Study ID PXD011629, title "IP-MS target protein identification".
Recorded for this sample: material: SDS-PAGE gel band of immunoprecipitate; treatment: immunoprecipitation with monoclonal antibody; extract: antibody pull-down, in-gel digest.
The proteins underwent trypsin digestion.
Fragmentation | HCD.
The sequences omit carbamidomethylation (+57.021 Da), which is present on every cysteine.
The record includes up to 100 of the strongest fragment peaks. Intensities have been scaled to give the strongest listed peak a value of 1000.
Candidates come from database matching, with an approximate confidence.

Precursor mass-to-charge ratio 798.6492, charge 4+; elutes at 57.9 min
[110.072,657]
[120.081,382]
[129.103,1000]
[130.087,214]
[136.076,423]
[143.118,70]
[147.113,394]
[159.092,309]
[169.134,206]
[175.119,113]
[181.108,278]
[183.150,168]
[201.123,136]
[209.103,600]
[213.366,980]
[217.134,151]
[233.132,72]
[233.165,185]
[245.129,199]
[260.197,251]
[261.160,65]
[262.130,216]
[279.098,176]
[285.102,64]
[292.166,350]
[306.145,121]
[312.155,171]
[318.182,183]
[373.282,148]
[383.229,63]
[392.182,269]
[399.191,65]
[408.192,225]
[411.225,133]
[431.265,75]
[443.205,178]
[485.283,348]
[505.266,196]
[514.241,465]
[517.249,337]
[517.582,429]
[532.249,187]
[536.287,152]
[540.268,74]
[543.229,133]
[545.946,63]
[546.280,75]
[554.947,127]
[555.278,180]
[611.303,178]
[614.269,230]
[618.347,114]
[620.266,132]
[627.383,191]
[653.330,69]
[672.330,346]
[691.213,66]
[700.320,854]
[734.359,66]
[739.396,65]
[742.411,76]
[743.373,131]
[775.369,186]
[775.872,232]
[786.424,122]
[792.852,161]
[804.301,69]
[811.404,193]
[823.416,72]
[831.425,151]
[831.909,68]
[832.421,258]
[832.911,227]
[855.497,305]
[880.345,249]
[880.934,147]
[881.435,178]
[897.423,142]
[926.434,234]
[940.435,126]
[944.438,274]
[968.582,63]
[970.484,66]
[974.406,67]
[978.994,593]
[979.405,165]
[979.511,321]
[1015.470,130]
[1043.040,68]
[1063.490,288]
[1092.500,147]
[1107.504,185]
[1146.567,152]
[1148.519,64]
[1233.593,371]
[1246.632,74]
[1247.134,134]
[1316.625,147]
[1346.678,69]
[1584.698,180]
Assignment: HAAYAWPFYKPVDVEALGLHDYCDIIK (0.99)
Modified residues: only the fixed ones
Molecular formula: C151H215N35O40S
Calculated mass: 3190.5586 Da
Error: +2.8 ppm
Share of listed intensity explained: 57%
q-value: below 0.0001
Species: Homo sapiens
Neutral mass: 3190.568 Da
Order not fixed by the main ion series: H1-A2, A3-Y4, P11-V12, D13-V14, E15-A16, G18-L19, Y22-D24
Annotation: 110.072 is immonium H, 120.081 is immonium F, 129.103 is y1-H2O, 130.087 is y1-NH3, 136.076 is immonium Y, 147.113 is y1, 159.092 is immonium W, 181.108 is a2, 209.103 is b2, 217.134 is int PF-CO, 245.129 is int PF, 260.197 is y2, 262.130 is b3-H2O, 279.098 is int DY, 292.166 is int YK, 306.145 is int AAY, 312.155 is int PVD, 373.282 is y3, 399.191 is b7++, 408.192 is int PFY, 411.225 is int PVDV, 443.205 is b4, 514.241 is b5, 532.249 is y8++, 536.287 is int PFYK, 540.268 is int PVDVE, 611.303 is int PVDVEA, 672.330 is a6, 700.320 is b6, 811.404 is y6, 823.416 is b14++, 831.425 is y21+++, 880.934 is y15++, 881.435 is y15++ isotope, 926.434 is y7, 940.435 is b24+++, 944.438 is b8, 970.484 is y17-NH3++, 978.994 is y17++, 1043.040 is y18++, 1063.490 is y8, 1107.504 is b9, 1233.593 is y10, 1246.632 is y21++, 1247.134 is y21++ isotope, 1346.678 is y11